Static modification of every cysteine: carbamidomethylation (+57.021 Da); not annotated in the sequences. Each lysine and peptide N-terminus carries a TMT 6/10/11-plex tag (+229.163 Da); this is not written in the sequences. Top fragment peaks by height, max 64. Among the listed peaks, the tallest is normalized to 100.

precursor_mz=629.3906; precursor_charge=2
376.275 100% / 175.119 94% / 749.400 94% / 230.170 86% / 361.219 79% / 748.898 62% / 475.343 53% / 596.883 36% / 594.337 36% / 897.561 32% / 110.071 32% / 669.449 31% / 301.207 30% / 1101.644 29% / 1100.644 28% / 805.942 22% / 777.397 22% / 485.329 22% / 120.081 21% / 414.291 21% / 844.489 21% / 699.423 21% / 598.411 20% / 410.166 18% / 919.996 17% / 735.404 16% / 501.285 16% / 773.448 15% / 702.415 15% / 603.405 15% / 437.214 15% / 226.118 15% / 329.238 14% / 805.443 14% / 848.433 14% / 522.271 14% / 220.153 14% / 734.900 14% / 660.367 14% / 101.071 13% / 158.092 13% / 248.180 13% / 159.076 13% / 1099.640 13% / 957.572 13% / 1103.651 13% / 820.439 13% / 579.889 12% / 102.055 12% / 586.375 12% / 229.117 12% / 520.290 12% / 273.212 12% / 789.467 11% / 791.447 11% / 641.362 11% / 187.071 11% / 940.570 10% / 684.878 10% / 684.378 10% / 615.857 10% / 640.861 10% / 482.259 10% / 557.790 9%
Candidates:
1) ALALAIDSVR (very high, 99%)
Modifications: only the fixed ones
Elemental formula: C53[13C]4H101N14[15N]O16
Theoretical neutral mass: 1256.7655 Da
Precursor mass error: +0.9 ppm
Matched intensity: 33%
Stretches of unproven order: I6-D7, S8-V9
Fragment ions:
376.275 100% n/a / 175.119 94% y1 / 749.400 94% n/a / 230.170 86% cleaved tag / 361.219 79% y3 / 748.898 62% n/a / 475.343 53% n/a / 596.883 36% n/a / 594.337 36% n/a / 897.561 32% b7 / 110.071 32% n/a / 669.449 31% b5 / 301.207 30% b1 / 1101.644 29% n/a / 1100.644 28% n/a / 805.942 22% n/a / 777.397 22% n/a / 485.329 22% b3 / 120.081 21% n/a / 414.291 21% b2 / 844.489 21% y8 / 699.423 21% n/a / 598.411 20% b4 / 410.166 18% n/a / 919.996 17% n/a / 735.404 16% n/a / 501.285 16% n/a / 773.448 15% y7 / 702.415 15% n/a / 603.405 15% n/a / 437.214 15% n/a / 226.118 15% n/a / 329.238 14% n/a / 805.443 14% n/a / 848.433 14% n/a / 522.271 14% n/a / 220.153 14% n/a / 734.900 14% n/a / 660.367 14% y6 / 101.071 13% n/a / 158.092 13% y1-NH3 / 248.180 13% n/a / 159.076 13% n/a / 1099.640 13% n/a / 957.572 13% y9 / 1103.651 13% n/a / 820.439 13% n/a / 579.889 12% n/a / 102.055 12% n/a / 586.375 12% n/a / 229.117 12% n/a / 520.290 12% n/a / 273.212 12% a1 / 789.467 11% n/a / 791.447 11% n/a / 641.362 11% n/a / 187.071 11% n/a / 940.570 10% n/a / 684.878 10% n/a / 684.378 10% n/a / 615.857 10% n/a / 640.861 10% n/a / 482.259 10% n/a / 557.790 9% n/a

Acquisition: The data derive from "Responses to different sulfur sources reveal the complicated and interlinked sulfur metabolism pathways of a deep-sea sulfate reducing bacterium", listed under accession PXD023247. Organism of origin: Oceanidesulfovibrio marinus. Experimental condition: run type: fraction series; strain: CS1; material: cells. Peptides were produced with trypsin as the protease. Mass spectrometer: Q Exactive Plus. Fragmentation method: HCD.